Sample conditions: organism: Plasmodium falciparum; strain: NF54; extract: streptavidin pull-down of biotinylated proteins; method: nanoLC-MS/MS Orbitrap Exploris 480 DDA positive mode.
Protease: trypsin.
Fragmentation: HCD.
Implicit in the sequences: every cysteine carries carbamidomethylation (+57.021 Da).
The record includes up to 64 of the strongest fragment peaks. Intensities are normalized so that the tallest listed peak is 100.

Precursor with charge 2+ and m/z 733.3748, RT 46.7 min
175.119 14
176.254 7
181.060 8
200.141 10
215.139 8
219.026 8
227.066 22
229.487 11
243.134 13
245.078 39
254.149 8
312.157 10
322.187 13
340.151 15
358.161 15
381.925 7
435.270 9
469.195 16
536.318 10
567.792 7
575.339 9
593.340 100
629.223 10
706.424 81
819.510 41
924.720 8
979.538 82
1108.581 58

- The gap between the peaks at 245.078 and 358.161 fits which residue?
  A gap of 113.083 fits leucine or isoleucine (L/I), residue mass 113.084.

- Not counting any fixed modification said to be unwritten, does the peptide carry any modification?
  No modifications to list.

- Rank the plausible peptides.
  EDLECLIGTLFR - confident, 99%

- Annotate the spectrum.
  175.119 = y1, 215.139 = internal TL, 227.066 = b2-H2O, 243.134 = internal LE, 245.078 = b2, 322.187 = y2, 340.151 = b3-H2O, 358.161 = b3, 435.270 = y3, 469.195 = b4-H2O, 536.318 = y4, 593.340 = y5, 629.223 = b5-H2O, 706.424 = y6, 819.510 = y7, 979.538 = y8, 1108.581 = y9

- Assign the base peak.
  The signal at m/z 593.340 corresponds to y5, namely the last 5 residues (GTLFR), charge 1+.

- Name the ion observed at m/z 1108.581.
  The ion y9 accounts for m/z 1108.581: the last 9 residues (ECLIGTLFR), charge 1+.